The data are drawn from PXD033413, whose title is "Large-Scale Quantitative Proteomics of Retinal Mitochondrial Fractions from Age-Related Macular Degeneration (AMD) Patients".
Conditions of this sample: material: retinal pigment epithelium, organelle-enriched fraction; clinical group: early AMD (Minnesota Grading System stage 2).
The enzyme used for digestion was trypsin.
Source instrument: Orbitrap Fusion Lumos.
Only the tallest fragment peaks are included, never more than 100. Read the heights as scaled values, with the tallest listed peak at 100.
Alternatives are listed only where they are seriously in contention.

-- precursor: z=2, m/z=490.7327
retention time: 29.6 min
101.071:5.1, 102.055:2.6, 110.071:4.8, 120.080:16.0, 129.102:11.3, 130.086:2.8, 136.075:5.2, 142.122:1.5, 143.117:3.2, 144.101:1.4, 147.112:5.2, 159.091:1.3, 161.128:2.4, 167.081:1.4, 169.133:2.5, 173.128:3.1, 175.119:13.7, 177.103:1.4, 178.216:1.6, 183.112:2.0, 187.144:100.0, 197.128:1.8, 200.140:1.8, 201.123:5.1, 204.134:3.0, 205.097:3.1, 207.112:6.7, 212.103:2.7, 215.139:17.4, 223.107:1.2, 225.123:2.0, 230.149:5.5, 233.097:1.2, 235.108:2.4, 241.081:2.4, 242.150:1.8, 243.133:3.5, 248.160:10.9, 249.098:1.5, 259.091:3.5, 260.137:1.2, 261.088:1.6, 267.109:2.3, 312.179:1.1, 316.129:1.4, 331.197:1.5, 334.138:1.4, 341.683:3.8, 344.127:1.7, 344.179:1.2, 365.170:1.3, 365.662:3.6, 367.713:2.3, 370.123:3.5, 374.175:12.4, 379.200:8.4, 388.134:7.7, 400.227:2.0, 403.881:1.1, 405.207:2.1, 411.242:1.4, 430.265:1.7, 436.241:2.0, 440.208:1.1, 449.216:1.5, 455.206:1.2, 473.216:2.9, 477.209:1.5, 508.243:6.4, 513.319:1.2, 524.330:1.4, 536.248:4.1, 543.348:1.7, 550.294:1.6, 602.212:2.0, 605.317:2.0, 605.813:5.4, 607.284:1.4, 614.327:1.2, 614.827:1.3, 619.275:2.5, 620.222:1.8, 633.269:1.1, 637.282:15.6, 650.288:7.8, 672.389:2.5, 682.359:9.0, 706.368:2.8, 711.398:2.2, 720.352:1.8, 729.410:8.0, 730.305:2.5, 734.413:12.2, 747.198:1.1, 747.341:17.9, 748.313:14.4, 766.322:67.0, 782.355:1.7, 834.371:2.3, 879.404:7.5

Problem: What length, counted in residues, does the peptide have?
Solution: Length: 8 residues.

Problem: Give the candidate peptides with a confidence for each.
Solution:
#1 TLEEEMTK | 99%

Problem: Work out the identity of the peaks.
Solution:
mz,ion
102.06,imm E
129.10,y1-H2O
130.09,y1-NH3
147.11,y1
187.14,a2
197.13,b2-H2O
215.14,b2
225.12,internal-LE-H2O
230.15,y2-H2O
241.08,internal-EE-H2O
243.13,internal-LE
248.16,y2
259.09,internal-EE
261.09,internal-EM
344.18,b3
370.12,internal-EEE-H2O
379.20,y3
388.13,internal-EEE
440.21,y7^2
455.21,b4-H2O
473.22,b4
508.24,y4
619.28,y5-H2O
637.28,y5
748.31,y6-H2O
766.32,y6
879.40,y7

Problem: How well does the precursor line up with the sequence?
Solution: By calculation the m/z is 490.7339, which means an error of -2.4 ppm.